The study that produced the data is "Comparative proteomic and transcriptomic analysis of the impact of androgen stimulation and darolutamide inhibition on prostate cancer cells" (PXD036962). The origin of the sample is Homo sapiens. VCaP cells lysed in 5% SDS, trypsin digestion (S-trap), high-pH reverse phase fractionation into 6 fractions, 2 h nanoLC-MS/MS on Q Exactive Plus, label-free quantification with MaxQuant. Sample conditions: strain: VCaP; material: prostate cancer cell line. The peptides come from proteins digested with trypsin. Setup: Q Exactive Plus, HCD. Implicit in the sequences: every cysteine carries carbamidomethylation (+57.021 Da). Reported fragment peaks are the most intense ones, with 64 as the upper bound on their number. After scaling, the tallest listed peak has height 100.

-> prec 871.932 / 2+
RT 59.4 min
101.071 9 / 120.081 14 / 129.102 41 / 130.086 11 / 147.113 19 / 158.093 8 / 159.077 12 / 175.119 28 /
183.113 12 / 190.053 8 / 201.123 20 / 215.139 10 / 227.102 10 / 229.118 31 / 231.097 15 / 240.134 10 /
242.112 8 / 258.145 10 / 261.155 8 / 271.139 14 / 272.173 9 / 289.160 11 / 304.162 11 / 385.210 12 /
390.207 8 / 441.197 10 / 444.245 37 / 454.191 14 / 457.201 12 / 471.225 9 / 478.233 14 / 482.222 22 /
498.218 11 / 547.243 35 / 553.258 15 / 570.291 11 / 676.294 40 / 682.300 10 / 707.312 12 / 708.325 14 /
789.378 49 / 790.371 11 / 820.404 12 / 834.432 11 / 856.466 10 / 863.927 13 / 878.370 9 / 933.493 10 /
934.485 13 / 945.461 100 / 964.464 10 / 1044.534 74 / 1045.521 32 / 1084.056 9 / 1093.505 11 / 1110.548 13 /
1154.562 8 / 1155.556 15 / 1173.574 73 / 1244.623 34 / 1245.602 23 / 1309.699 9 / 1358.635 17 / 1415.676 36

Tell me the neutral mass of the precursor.
In daltons, 1741.849, from (m/z − 1.00728) × 2.

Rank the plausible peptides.
LDVGNAEVK(+27.99)LEEENR
Conf.: probable, 90%

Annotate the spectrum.
175.119 y1; 289.160 y2; 547.243 y4; 676.294 y5; 789.378 y6; 945.461 y7; 1044.534 y8; 1173.574 y9; 1244.623 y10; 1358.635 y11; 1415.676 y12; 229.118 b2; 385.210 b4; 570.291 b6; 158.093 y1-NH3; 1155.556 y9-H2O; 482.222 b5-NH3; 553.258 b6-NH3; 682.300 b7-NH3; 201.123 a2; 271.139 internal-VGN